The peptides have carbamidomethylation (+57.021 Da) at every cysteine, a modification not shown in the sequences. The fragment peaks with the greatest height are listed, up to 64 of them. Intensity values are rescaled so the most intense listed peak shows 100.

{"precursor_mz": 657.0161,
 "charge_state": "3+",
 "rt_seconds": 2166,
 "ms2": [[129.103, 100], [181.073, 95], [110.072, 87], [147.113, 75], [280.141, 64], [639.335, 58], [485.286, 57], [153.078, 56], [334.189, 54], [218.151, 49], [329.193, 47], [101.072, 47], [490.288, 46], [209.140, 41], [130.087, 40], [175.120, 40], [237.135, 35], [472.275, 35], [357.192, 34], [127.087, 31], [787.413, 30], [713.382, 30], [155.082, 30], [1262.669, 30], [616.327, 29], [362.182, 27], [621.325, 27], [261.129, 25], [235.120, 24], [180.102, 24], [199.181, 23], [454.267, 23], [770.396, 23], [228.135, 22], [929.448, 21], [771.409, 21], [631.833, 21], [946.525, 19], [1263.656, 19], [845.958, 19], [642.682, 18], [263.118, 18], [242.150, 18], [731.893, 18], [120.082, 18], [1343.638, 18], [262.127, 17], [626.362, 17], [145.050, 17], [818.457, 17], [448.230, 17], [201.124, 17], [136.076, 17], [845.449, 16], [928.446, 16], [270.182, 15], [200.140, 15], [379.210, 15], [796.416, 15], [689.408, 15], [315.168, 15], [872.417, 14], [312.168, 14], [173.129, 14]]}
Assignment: [Carbamyl]-HVVQSISTQQEKETIAK
Probability correct: 99%
Chemical formula: C83H141N25O30; Precursor error: -0.6 ppm; Cleavages seen: 10 of 16; Neutral mass: 1968.026 Da; Stretches of unproven order: S5-I6, S7-T8, E11-I15
Ion assignments: y1 at 147.11, y2 at 218.15, y7 at 818.46, y8 at 946.53, y11 at 1262.67, y11^2+ at 631.83, y13^2+ at 731.89, y15^2+ at 845.45, b1 at 181.07, b2 at 280.14, b3 at 379.21, b8^2+ at 448.23, y1-18 at 129.10, y1-17 at 130.09, y2-18 at 200.14, y2-17 at 201.12, y14-17^2+ at 787.41, b2-18 at 262.13, a1 at 153.08, int(VQS) at 315.17, int(KETI) at 472.28, imm Q at 101.07, imm H at 110.07, y15^2+ isotope at 845.96

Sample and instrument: Sample from Homo sapiens. Experimental condition: material: liver tissue; method: LC-MS/MS, Q Exactive HF. Proteins were cut into peptides with trypsin. Ion dissociation was performed by HCD.